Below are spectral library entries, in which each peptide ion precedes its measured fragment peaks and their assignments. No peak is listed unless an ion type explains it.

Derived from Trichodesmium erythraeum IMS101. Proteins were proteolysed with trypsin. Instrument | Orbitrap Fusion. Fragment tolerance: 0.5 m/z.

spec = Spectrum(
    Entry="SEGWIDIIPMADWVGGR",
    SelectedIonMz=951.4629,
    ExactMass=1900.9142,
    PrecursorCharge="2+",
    productMz=[159.13,272.16,274.09,289.16,388.29,432.17,442.15,460.18,461.16,545.29,555.24,557.25,558.24,573.29,574.32,575.30,670.29,672.35,688.27,689.35,760.36,801.37,971.44,972.47,988.47,989.44,1101.54,1102.52,1214.61,1329.61,1442.66],
    y=[0.177,0.036,0.125,0.051,0.032,0.209,0.045,0.135,0.038,0.049,0.043,0.066,0.030,0.097,0.486,0.191,0.055,0.040,0.062,0.065,0.035,0.051,0.054,0.033,1.000,0.701,0.336,0.283,0.115,0.243,0.099],
    label=["immonium W","y3-NH3","b3","y3","y4","a4","b4-H2O","b4","b4 M+1","a5","b5-H2O","y5-NH3","y5-NH3 M+1","b5","y5","y5 M+1","b6-H2O","y6-NH3","b6","y6","y7","b7","y9-NH3","y9-NH3 M+1","y9","y9 M+1","y10","y10 M+1","y11","y12","y13"]
)
Chance of being right: 99%

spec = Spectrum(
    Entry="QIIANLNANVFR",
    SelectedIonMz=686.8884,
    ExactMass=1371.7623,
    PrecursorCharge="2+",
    productMz=[175.09,214.16,224.14,242.09,337.21,338.13,355.19,408.20,409.16,535.17,589.31,606.28,677.79,702.28,720.36,721.38,833.42,834.47,930.50,947.50,948.45,1001.48,1018.53,1114.52,1131.58,1132.64],
    y=[0.188,0.513,0.228,0.223,0.092,0.188,0.110,0.087,0.096,0.077,0.068,0.174,0.083,0.075,0.505,0.197,0.318,0.191,0.077,0.487,0.270,0.129,0.830,0.101,1.000,0.543],
    label=["y1","a2","b2-H2O","b2","b3-H2O","b3-NH3","b3","b4-H2O","b4-NH3","y4","y5-NH3","y5","precursor-H2O^2","y6-H2O","y6","y6 M+1","y7","y7 M+1","y8-NH3","y8","y8 M+1","y9-NH3","y9","y10-NH3","y10","y10 M+1"]
)
Chance of being right: 99%

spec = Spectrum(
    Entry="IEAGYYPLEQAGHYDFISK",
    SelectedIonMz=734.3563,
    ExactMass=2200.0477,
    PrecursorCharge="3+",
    productMz=[129.13,136.05,215.11,234.13,243.16,609.32,752.85,772.32,834.37,909.48,966.48,1037.47,1148.57,1294.53,1504.63],
    y=[0.171,1.000,0.970,0.504,0.667,0.163,0.531,0.256,0.371,0.147,0.349,0.171,0.213,0.187,0.323],
    label=["y1-H2O","immonium Y","a2","y2","b2","y5","y13^2","y6","y14^2","y7","y8","y9","y10-NH3","y11","y13"]
)
Chance of being right: 99%

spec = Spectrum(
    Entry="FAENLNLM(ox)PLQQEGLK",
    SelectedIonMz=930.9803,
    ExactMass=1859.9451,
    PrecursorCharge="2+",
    productMz=[191.10,219.07,428.23,445.17,462.18,557.26,574.28,672.22,702.33,802.38,815.46,912.50,913.53],
    y=[0.189,0.233,0.203,0.223,0.189,0.278,0.285,0.312,0.238,0.206,0.244,1.000,0.552],
    label=["a2","b2","y4-H2O","b4-NH3","b4","b5-H2O or y5-NH3","y5","b6-NH3","y6","b7","y7","y8","y8 M+1"]
)
Chance of being right: 99%